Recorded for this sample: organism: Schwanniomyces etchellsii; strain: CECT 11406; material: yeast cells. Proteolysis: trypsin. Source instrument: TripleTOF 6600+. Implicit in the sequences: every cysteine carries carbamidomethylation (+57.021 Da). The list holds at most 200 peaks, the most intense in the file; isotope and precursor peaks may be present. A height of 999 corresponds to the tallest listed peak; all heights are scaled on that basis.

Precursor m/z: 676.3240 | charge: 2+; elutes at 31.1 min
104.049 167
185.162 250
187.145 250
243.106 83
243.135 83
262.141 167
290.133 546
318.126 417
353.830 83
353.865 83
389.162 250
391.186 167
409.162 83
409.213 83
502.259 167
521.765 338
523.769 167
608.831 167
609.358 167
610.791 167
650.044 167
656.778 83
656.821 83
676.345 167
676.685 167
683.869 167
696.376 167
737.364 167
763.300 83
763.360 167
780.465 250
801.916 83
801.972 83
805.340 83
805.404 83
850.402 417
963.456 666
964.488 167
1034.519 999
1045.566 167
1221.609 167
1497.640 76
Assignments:
- y(2)+, 262.141
- a(2)+, 290.133
- b(2)+, 318.126
- b(3)+, 389.162
- y(3)+, 391.186
- y(10)++, 610.791
- y(6)+, 763.360
- y(7)+, 850.402
- y(9)+, 1034.519
Top candidate: MWALSCLVEDK
Assignment confidence: high, 99%
Mods: only the fixed ones
Calculated monoisotopic mass: 1350.6312 Da
Bond coverage: 7 of 10
Stretches of unproven order: C6-V8, D10-K11